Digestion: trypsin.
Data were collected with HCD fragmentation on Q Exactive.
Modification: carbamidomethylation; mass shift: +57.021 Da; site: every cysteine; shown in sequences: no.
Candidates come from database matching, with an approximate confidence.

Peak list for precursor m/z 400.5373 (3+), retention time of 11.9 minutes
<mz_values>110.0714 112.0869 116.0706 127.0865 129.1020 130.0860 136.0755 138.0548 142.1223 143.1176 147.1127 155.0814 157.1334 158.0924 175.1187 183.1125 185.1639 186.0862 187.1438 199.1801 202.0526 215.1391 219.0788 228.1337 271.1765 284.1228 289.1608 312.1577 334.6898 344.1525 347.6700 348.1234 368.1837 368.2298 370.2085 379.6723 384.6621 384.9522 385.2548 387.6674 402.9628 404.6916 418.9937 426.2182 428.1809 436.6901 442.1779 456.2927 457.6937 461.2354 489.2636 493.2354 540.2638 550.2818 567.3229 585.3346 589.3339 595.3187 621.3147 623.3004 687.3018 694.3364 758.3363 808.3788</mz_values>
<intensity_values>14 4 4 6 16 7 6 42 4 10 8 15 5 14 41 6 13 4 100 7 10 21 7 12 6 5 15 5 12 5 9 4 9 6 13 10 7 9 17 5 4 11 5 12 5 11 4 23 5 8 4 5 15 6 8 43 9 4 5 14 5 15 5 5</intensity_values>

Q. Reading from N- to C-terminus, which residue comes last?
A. R, that is, arginine.

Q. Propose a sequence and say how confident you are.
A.
  TLLNAM(+15.99)NHGGR (0.99)

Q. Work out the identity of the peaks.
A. immonium H at 110.07 | immonium R-17 at 112.09 | y1-17 at 158.09 | y1 at 175.12 | a2 at 187.14 | b2 at 215.14 | y3 at 289.16 | y6(2+) at 344.15 | y7-64(2+) at 347.67 | y7(2+) at 379.67 | y8-64(2+) at 404.69 | y4 at 426.22 | y8-17(2+) at 428.18 | y8(2+) at 436.69 | y9-64(2+) at 461.24 | y9(2+) at 493.24 | y5 at 540.26 | y6-64 at 623.30 | y6 at 687.30 | y7-64 at 694.34 | y7 at 758.34 | y8-64 at 808.38

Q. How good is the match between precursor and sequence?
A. By calculation the m/z is 400.5365, which means an error of +2.0 ppm.

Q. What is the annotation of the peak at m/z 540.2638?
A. At m/z 540.2638: y5, corresponding to the last 5 residues (NHGGR), charge 1+.